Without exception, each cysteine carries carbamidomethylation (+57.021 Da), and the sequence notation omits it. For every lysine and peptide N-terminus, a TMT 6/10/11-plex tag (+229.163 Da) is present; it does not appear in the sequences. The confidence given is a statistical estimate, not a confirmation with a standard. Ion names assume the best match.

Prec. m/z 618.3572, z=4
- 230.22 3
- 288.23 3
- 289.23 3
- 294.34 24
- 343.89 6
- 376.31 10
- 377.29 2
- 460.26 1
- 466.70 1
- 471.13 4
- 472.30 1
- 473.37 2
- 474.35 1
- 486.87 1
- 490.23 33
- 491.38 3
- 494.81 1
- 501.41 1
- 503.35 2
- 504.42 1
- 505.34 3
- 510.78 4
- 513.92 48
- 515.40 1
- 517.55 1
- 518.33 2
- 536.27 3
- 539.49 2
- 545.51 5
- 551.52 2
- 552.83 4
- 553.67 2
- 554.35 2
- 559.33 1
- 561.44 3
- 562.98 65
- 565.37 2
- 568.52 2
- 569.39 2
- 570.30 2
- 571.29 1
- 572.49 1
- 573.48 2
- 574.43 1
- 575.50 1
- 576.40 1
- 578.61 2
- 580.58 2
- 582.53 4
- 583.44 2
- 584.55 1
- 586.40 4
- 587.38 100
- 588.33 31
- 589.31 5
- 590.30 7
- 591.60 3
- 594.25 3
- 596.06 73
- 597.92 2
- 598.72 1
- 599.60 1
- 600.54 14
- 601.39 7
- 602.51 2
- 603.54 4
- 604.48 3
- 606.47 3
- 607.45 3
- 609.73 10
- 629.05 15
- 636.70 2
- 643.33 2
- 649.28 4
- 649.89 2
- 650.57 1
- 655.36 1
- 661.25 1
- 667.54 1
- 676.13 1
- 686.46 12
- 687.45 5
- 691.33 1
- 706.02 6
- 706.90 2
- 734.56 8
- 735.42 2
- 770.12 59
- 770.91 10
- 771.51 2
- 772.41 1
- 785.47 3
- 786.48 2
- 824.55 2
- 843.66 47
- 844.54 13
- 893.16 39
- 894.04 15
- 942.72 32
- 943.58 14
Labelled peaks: y1 376.31; y2 490.23; y3 587.38; y3^2+ 294.34; y4 686.46; y5 785.47; b11^2+ 706.02; b12^2+ 734.56; b13^2+ 770.12; b14^2+ 843.66; b15^2+ 893.16; b16^2+ 942.72; y1 M+1 377.29; y2 M+1 491.38; y3 M+1 588.33; y4 M+1 687.45
First choice: RSPESTEPLALGAFVVPNK
Confidence in the match: 99%
Close rivals: none found
Chemical formula: C106[13C]8H186N26[15N]2O32 | Theoretical neutral mass: 2469.3997 Da | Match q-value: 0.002 | Source protein: Nuclease EXOG, mitochondrial (Exog, Q8C163) | Protein positions: 236-254 | Precursor neutral mass: 2469.400 Da | Order not fixed by the main ion series: R1-L11

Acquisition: Sample organism: Mus musculus. The proteins underwent trypsin digestion. Acquisition: CID on Orbitrap Fusion Lumos. Expect fragment mass errors of up to 0.5 m/z.